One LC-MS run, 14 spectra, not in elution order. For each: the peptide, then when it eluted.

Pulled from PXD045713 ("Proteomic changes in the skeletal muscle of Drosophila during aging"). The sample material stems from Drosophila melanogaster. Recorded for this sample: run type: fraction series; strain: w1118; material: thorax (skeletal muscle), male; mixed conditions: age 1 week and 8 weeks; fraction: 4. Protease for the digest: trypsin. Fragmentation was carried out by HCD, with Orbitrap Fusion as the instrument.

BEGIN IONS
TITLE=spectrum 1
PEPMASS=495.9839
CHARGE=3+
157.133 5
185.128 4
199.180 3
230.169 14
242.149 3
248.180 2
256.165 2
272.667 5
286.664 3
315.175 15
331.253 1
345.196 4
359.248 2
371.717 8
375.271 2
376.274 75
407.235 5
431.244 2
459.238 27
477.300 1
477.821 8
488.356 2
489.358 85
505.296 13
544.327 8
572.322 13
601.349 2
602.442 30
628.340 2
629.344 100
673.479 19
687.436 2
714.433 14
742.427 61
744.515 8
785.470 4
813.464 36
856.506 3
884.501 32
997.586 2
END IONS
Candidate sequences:
1. [+229.1629]-DNIGLAALLK[+229.1629], 99%
Annotation:
internal LA-CO 157.133
internal LA 185.128
cleaved tag 230.169
internal GLA 242.149
internal LAA 256.165
b1 345.196
y1-NH3 359.248
y1 376.274
a2 431.244
b2 459.238
y2 489.358
a3 544.327
b3 572.322
a4 601.349
y3 602.442
b4 629.344
y4 673.479
a5 714.433
b5 742.427
y5 744.515
a6 785.470
b6 813.464
a7 856.506
b7 884.501
b8 997.586
Eluted at 113.4 min

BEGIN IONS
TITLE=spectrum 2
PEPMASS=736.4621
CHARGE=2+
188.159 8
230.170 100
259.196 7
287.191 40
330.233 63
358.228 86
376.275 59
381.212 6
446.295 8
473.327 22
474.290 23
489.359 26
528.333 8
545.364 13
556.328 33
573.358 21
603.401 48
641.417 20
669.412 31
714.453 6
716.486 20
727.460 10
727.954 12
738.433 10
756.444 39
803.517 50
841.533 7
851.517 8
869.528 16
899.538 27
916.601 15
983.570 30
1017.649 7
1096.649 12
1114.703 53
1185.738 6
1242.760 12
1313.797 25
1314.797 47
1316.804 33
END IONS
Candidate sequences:
1. [+229.1629]-GAPTISINLK[+229.1629], 99%
Annotation:
cleaved tag 230.170
a1 259.196
b1 287.191
a2 330.233
b2 358.228
y1 376.275
y2 489.359
a4 528.333
b4 556.328
y3 603.401
a5 641.417
b5 669.412
y4 716.486
parent-H2O++ 727.460
parent-NH3++ 727.954
b6-H2O 738.433
b6 756.444
y5 803.517
a7 841.533
b7-H2O 851.517
b7 869.528
y6 916.601
b8 983.570
y7 1017.649
b9 1096.649
y8 1114.703
y9 1185.738
Eluted at 81.8 min

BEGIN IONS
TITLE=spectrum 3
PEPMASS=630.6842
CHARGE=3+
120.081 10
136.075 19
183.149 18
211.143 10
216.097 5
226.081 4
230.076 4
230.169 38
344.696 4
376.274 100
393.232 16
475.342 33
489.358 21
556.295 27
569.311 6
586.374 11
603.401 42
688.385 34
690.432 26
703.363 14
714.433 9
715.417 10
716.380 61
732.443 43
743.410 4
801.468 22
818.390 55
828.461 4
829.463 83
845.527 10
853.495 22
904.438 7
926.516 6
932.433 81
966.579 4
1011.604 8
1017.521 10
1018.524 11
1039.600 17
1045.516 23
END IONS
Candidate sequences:
1. [+229.1629]-YYFDNLIENLK[+229.1629], 99%
Annotation:
F immonium 120.081
Y immonium 136.075
internal DN 230.076
cleaved tag 230.169
y1 376.274
b1 393.232
y2 489.358
b2 556.295
y3-NH3 586.374
y3 603.401
b3 703.363
y4-H2O 714.433
y4-NH3 715.417
y4 732.443
b4 818.390
y5 845.527
a5 904.438
b5 932.433
a6 1017.521
a6 iso1 1018.524
b6 1045.516
Eluted at 128.2 min

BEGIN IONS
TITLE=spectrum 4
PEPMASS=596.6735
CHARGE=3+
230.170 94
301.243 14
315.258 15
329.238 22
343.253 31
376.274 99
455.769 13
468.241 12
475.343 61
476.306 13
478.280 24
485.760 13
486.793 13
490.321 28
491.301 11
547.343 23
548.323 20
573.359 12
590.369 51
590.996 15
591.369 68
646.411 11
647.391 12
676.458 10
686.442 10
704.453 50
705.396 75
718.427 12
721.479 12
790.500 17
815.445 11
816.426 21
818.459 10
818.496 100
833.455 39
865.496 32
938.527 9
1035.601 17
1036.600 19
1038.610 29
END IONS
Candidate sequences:
1. [+229.1629]-IFTLNHQDDVK[+229.1629], 99%
Annotation:
cleaved tag 230.170
a1 315.258
b1 343.253
y1 376.274
y2 475.343
b6++ 478.280
y6++ 485.760
b2 490.321
b3-H2O 573.359
y3 590.369
parent-NH3+++ 590.996
b3 591.369
a4 676.458
b4-H2O 686.442
b4 704.453
y4 705.396
a5 790.500
y5-H2O 815.445
y5-NH3 816.426
b5 818.496
y5 833.455
b6-NH3 938.527
Eluted at 59.7 min

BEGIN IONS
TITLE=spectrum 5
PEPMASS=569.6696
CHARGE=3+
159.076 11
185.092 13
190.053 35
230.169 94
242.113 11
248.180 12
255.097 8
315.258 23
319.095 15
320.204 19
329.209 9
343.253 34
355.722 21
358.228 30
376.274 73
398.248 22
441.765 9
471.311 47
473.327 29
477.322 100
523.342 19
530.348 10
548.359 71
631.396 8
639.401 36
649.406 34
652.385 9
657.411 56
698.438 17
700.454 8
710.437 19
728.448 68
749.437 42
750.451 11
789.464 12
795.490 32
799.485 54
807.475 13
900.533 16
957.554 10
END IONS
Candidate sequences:
1. [+229.1629]-QLVSAATGTTATK[+229.1629], 99%
Annotation:
internal SA 159.076
cleaved tag 230.169
b1 358.228
y1 376.274
b2 471.311
y2 477.322
y3-H2O 530.348
y3 548.359
y4-H2O 631.396
b4-H2O 639.401
y4 649.406
b4 657.411
a5 700.454
b5-H2O 710.437
b5 728.448
y5 750.451
y6-H2O 789.464
b6 799.485
y6 807.475
b7 900.533
b8 957.554
Eluted at 46.0 min

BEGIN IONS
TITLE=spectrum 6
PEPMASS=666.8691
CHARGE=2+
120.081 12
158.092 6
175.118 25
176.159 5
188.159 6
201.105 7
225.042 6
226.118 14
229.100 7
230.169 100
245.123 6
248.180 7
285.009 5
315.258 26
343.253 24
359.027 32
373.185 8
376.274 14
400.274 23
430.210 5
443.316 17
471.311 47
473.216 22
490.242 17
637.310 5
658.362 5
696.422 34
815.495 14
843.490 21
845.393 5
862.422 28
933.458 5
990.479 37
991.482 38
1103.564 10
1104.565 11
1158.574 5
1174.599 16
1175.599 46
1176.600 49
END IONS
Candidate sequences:
1. [+229.1629]-IGAPQFPMSR, 99%
Annotation:
F immonium 120.081
y1-NH3 158.092
y1 175.118
internal PM-CO 201.105
internal PQ 226.118
internal PM 229.100
cleaved tag 230.169
y2-NH3 245.123
a1 315.258
b1 343.253
internal PQF 373.185
b2 400.274
a3 443.316
b3 471.311
y4-NH3 473.216
y4 490.242
y5 637.310
b5 696.422
a6 815.495
b6 843.490
y7-NH3 845.393
y7 862.422
y8 933.458
y9 990.479
y9 iso1 991.482
Eluted at 66.0 min

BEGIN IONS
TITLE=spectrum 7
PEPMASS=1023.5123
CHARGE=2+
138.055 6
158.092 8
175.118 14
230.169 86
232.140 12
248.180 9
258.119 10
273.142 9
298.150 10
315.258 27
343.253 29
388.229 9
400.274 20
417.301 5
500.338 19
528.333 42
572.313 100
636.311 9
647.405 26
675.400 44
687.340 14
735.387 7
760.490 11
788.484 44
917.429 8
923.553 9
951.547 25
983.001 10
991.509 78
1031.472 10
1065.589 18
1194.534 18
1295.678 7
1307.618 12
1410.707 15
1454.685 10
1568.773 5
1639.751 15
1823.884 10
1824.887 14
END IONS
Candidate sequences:
1. [+229.1629]-LGQFLYNTEDGTVM[+15.9949]GR, 99%
Annotation:
y1-NH3 158.092
y1 175.118
cleaved tag 230.169
y2 232.140
a1 315.258
b1 343.253
b2 400.274
a3 500.338
b3 528.333
y6-CH4SO 572.313
y6 636.311
a4 647.405
b4 675.400
y7-CH4SO 687.340
a5 760.490
b5 788.484
y9-CH4SO 917.429
a6 923.553
b6 951.547
parent-CH4SO++ 991.509
y10-CH4SO 1031.472
b7 1065.589
y11-CH4SO 1194.534
b9 1295.678
y12-CH4SO 1307.618
b10 1410.707
y13-CH4SO 1454.685
b12 1568.773
Eluted at 83.7 min

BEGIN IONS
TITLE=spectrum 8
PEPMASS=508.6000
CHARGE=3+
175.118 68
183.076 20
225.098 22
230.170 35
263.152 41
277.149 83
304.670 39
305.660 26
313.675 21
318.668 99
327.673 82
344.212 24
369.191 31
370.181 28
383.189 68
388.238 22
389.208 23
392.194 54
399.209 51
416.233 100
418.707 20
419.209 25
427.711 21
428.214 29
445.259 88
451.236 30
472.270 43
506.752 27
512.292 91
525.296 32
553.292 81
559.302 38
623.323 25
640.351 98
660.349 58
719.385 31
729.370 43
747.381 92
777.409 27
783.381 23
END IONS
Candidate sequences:
1. [+229.1629]-NQSTSHQISHR, 99%
Annotation:
y1 175.118
cleaved tag 230.170
b1 344.212
y6++ 389.208
y3 399.209
b2 472.270
b7++ 506.752
y4 512.292
b3 559.302
y5-NH3 623.323
y5 640.351
b4 660.349
a5 719.385
b5-H2O 729.370
b5 747.381
y6 777.409
Eluted at 27.2 min

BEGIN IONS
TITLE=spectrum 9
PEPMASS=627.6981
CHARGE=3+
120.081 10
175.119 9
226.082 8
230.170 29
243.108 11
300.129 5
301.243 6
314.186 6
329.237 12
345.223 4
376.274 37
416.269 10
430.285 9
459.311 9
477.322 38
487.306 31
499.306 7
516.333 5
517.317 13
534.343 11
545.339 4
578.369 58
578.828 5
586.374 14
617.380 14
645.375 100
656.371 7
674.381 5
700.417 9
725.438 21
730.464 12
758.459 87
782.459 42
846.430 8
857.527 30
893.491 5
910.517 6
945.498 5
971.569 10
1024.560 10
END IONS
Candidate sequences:
1. [+229.1629]-VTSQLVNQGFTTK[+229.1629], 99%
Annotation:
F immonium 120.081
cleaved tag 230.170
internal NQ 243.108
internal NQG 300.129
a1 301.243
b1 329.237
y1 376.274
b2 430.285
y2-H2O 459.311
y2 477.322
b3-H2O 499.306
b3 517.317
y3 578.369
a4 617.380
b4 645.375
y10-NH3++ 674.381
y4 725.438
a5 730.464
b5 758.459
y5 782.459
b6 857.527
y6-NH3 893.491
y6 910.517
b7 971.569
y7 1024.560
Eluted at 69.8 min

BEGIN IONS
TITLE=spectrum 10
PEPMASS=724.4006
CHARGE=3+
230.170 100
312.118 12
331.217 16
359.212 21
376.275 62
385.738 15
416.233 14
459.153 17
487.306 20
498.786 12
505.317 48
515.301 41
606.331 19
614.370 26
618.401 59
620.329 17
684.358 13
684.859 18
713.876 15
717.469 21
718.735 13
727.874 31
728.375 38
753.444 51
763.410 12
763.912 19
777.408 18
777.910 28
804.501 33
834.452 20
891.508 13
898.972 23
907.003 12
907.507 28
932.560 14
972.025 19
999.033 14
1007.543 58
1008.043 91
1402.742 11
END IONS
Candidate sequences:
1. [+229.1629]-EGVVRPENEQSVLEK[+229.1629], 90%
Annotation:
cleaved tag 230.170
a1 331.217
b1 359.212
y1 376.275
b5++ 385.738
b2 416.233
a3 487.306
b7++ 498.786
y2 505.317
b3 515.301
b4 614.370
y3 618.401
b9++ 620.329
b10++ 684.358
b10++ iso1 684.859
y4 717.469
parent-NH3+++ 718.735
b11++ 727.874
b11++ iso1 728.375
b5-NH3 753.444
b12++ 777.408
b12++ iso1 777.910
y5 804.501
y14++ 907.003
y6 932.560
Eluted at 45.7 min

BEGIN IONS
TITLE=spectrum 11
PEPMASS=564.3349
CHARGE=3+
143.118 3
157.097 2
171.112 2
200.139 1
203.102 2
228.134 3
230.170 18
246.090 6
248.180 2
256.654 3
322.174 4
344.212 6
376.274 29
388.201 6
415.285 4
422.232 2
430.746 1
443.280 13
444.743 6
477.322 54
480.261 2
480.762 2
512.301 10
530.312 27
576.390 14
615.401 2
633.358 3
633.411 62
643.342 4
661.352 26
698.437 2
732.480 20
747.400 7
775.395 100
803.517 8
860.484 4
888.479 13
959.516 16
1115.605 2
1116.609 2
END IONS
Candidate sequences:
1. [+229.1629]-NVSMNIAVGVTK[+229.1629], 99%
Annotation:
internal AV-CO 143.118
internal VG 157.097
internal AV 171.112
internal NI-CO 200.139
internal NI 228.134
cleaved tag 230.170
internal MN 246.090
b1 344.212
y1 376.274
a2 415.285
b2 443.280
y2 477.322
b3-H2O 512.301
b3 530.312
y3 576.390
y4-H2O 615.401
a4 633.358
y4 633.411
b4-H2O 643.342
b4 661.352
y5 732.480
a5 747.400
b5 775.395
y6 803.517
a6 860.484
b6 888.479
b7 959.516
b9 1115.605
b9 iso1 1116.609
Eluted at 77.9 min

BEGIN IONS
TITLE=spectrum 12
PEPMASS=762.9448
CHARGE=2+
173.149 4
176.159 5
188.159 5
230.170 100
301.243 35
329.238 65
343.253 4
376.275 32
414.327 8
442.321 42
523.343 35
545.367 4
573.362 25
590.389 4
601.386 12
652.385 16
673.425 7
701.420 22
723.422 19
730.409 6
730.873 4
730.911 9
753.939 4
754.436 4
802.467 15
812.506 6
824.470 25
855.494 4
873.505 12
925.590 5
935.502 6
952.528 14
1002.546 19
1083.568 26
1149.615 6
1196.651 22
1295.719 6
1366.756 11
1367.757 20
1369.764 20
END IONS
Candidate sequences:
1. [+229.1629]-VIMQTAEFK[+229.1629], 99%
Annotation:
cleaved tag 230.170
a1 301.243
b1 329.238
y1 376.275
a2 414.327
b2 442.321
y2 523.343
a3 545.367
b3 573.362
y3 652.385
a4 673.425
b4 701.420
y4 723.422
parent-H2O++ 753.939
parent-NH3++ 754.436
b5 802.467
y5 824.470
b6-H2O 855.494
b6 873.505
y6-NH3 935.502
y6 952.528
b7 1002.546
y7 1083.568
b8 1149.615
y8 1196.651
Eluted at 76.9 min

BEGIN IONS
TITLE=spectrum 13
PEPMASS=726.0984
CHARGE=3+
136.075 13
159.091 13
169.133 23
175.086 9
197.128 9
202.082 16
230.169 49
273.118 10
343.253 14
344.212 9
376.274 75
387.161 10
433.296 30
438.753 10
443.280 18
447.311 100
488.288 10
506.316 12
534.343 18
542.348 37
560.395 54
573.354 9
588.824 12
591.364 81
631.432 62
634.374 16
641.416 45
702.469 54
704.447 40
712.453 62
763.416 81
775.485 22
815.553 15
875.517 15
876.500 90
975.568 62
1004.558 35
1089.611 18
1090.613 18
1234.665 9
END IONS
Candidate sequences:
1. [+229.1629]-IYQELVNSGQLAAIAK[+229.1629], 99%
Annotation:
Y immonium 136.075
internal NS 202.082
cleaved tag 230.169
internal SGQ 273.118
b1 343.253
y1 376.274
internal NSGQ 387.161
y2 447.311
b2 506.316
y3 560.395
y4 631.432
b3 634.374
y5 702.469
b4 763.416
y6 815.553
b5 876.500
b6 975.568
b7 1089.611
b7 iso1 1090.613
Eluted at 114.6 min

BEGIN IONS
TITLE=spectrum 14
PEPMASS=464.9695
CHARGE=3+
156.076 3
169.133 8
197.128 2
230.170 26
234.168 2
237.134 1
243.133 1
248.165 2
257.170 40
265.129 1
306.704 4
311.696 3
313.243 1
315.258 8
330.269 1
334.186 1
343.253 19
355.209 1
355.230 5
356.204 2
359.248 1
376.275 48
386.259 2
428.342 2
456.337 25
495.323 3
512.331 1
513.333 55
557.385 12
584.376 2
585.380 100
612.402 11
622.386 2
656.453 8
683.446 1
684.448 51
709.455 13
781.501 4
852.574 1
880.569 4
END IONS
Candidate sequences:
1. [+229.1629]-ILEVPVHK[+229.1629], 99%
Annotation:
internal VP-CO 169.133
internal VP 197.128
cleaved tag 230.170
internal VH 237.134
internal LE 243.133
y2++ 257.170
y3++ 306.704
a1 315.258
internal PVH 334.186
b1 343.253
y4++ 355.230
y1-NH3 359.248
y1 376.275
a2 428.342
b2 456.337
y2-H2O 495.323
y2 513.333
a3 557.385
b3 585.380
y3 612.402
a4 656.453
b4 684.448
y4 709.455
b5 781.501
a6 852.574
b6 880.569
Eluted at 66.7 min